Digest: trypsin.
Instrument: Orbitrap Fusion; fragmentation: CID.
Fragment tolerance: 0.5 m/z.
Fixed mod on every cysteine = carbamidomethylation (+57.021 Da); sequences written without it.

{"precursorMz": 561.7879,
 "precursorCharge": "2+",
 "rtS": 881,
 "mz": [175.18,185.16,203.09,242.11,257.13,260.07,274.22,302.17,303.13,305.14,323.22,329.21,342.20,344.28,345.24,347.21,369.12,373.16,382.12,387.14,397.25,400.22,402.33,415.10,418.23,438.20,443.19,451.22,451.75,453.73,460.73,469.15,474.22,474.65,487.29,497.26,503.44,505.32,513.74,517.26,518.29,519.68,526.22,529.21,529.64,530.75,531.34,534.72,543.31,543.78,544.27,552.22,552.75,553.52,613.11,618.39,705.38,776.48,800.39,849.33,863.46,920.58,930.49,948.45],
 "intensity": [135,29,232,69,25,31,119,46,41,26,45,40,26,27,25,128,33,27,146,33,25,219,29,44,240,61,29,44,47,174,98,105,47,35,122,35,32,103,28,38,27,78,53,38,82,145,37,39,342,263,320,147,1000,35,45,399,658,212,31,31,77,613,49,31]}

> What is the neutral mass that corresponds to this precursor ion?
It is 1121.561 Da, since (m/z − 1.00728) × 2 gives that value.

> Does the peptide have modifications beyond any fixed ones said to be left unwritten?
Nope.

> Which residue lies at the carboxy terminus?
R (arginine).

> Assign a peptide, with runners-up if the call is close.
{"TTGSASGSTVVR": 0.99}

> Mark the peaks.
552.75	precursor-18^2+
705.38	y7
920.58	y10
618.39	y6
543.31	y5-18
418.23	b5
203.09	b2
400.22	b5-18
776.48	y8
175.18	y1 or a2
347.21	b4
487.29	b6-18
274.22	y2
505.32	b6
460.73	y10^2+
863.46	y9
242.11	b3-18
930.49	b11-18
474.22	y4
329.21	b4-18
849.33	b10
260.07	b3
948.45	b11
185.16	b2-18
373.16	y3
257.13	y2-17

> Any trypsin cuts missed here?
None.